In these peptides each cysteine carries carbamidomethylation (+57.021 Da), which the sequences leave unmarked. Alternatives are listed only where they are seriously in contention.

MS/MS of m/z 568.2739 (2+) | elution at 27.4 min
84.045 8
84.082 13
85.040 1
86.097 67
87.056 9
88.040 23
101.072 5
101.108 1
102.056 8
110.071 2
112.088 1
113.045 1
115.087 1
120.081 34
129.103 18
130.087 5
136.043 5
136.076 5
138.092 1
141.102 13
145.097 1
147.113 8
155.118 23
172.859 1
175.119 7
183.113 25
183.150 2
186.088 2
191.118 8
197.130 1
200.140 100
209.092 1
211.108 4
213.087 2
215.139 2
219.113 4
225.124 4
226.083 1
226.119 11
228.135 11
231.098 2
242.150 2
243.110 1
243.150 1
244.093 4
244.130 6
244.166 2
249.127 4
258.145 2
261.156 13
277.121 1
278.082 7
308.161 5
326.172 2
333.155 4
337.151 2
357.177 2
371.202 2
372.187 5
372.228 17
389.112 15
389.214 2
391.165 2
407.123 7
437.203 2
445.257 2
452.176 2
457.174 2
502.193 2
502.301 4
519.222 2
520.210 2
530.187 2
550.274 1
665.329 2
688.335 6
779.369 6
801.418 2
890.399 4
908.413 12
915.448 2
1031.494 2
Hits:
1) NIENM[Dioxidation]LQNK (very likely)
Molecular formula: C45H78N14O18S; Monoisotopic mass: 1134.5339 Da; Precursor mass error: -0.6 ppm; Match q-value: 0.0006; Neutral mass: 1134.533 Da; Order taken from the database: N1-I2
Explained peaks: 200.140 = a2; 86.097 = imm. L/I; 129.103 = y1-H2O; 389.112 = int ENM[Dioxidation]-H2O; 261.156 = y2; 84.082 = imm. K-NH3; 908.413 = y7; 228.135 = b2; 87.056 = a1; 102.056 = imm. E; 147.113 = y1; 84.045 = imm. E-H2O; 407.123 = int ENM[Dioxidation]; 278.082 = int NM[Dioxidation]; 779.369 = y6; 244.130 = y2-NH3; 130.087 = y1-NH3; 101.072 = imm. Q; 372.187 = y3-NH3; 890.399 = y7-H2O; 244.093 = int EN; 211.108 = b2-NH3; 249.127 = int M[Dioxidation]L-CO; 502.301 = y4; 371.202 = y3-H2O; 389.214 = y3; 520.210 = int IENM[Dioxidation]; 519.222 = int NM[Dioxidation]LQ; 357.177 = b3; 242.150 = int LQ; 665.329 = y5; 391.165 = int NM[Dioxidation]L; 243.110 = int QN; 277.121 = int M[Dioxidation]L; 226.083 = int EN-H2O; 101.108 = imm. K

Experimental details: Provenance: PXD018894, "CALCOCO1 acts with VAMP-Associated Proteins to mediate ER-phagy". Sample origin: Homo sapiens. Sample details: strain: Flp-In T-REx HEK293; material: cell lysate; genotype: stable expression of EGFP-CALCOCO1; treatment: bait: EGFP-CALCOCO1; extract: GFP immunoprecipitate. Digestion of the proteins employed trypsin. Instrument and fragmentation method: Q Exactive, HCD.